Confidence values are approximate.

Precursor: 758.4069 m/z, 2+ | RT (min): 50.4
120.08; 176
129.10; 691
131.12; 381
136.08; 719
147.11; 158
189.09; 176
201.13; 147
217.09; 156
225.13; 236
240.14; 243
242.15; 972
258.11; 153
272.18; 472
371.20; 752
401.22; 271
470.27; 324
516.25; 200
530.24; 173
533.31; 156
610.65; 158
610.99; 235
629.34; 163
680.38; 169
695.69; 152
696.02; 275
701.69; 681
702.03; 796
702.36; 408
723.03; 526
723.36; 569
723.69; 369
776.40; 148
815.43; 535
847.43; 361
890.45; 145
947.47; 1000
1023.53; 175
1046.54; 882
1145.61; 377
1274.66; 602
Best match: LQEVVGNFIDEPR - 0.99
PTMs: none
Molecular formula: C67H106N18O22
Calculated mass: 1514.7729 Da
Error: +17.4 ppm
Cleavages seen: 10 of 12
Peak labels: 272.18 is y2; 401.22 is y3; 516.25 is y4; 629.34 is y5; 776.40 is y6; 890.45 is y7; 947.47 is y8; 1046.54 is y9; 1145.61 is y10; 1274.66 is y11; 242.15 is b2; 371.20 is b3; 470.27 is b4; 225.13 is b2-NH3; 258.11 is int(QE); 120.08 is imm(F)

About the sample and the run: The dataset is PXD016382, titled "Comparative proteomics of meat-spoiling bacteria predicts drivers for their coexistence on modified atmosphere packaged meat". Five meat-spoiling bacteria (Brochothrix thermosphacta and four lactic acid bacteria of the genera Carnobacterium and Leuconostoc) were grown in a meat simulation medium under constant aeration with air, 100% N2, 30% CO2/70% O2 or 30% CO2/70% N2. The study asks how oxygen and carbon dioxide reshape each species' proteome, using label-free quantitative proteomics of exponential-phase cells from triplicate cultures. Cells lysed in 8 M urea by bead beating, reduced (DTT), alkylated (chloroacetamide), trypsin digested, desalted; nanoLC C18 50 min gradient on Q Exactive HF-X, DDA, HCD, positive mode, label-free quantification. Sample conditions: material: bacterial cells; medium: meat simulation medium; time: exponential growth phase. Digested with trypsin. Acquisition details: instrument Q Exactive HF-X, fragmentation HCD.